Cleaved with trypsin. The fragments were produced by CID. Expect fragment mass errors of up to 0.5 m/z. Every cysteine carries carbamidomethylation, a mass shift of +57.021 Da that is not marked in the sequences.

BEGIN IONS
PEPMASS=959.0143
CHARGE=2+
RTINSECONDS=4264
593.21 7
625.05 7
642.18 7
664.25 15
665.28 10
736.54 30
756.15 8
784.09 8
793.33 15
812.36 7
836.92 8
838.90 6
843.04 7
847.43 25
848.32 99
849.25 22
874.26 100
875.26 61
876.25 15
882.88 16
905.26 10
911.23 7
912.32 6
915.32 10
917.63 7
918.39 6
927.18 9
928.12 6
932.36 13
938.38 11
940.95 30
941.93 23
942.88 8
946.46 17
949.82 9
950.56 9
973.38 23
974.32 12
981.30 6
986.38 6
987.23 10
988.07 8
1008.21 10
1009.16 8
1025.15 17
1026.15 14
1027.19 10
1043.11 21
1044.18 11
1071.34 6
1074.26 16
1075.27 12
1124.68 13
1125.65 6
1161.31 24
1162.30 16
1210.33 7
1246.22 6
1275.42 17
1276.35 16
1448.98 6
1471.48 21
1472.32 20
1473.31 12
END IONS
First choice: MISNPVNSTVPIAAEVFK (confidence 99%)
Mods: none | Chemical formula: C86H141N21O26S | Error: +3.3 ppm | Matched intensity: 51% | Backbone bonds with an ion: 10 of 17 | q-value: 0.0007 | Cleavage: one end was not made by the enzyme | Order not fixed by the main ion series: M1-I2, P5-V6, P11-I12, A14-K18
Explained peaks:
593.21,y5
625.05,b6-NH3
642.18,b6
664.25,y6
736.54,y14^2+
756.15,b7
793.33,y15^2+
836.92,y16^2+
843.04,b8
874.26,y8
875.26,y8 iso1
927.18,b9-NH3
928.12,b9-NH3 iso1
949.82,parent-H2O^2+
973.38,y9
974.32,y9 iso1
1025.15,b10-H2O
1043.11,b10
1044.18,b10 iso1
1074.26,y10
1075.27,y10 iso1
1161.31,y11
1162.30,y11 iso1
1275.42,y12
1276.35,y12 iso1
1471.48,y14
1472.32,y14 iso1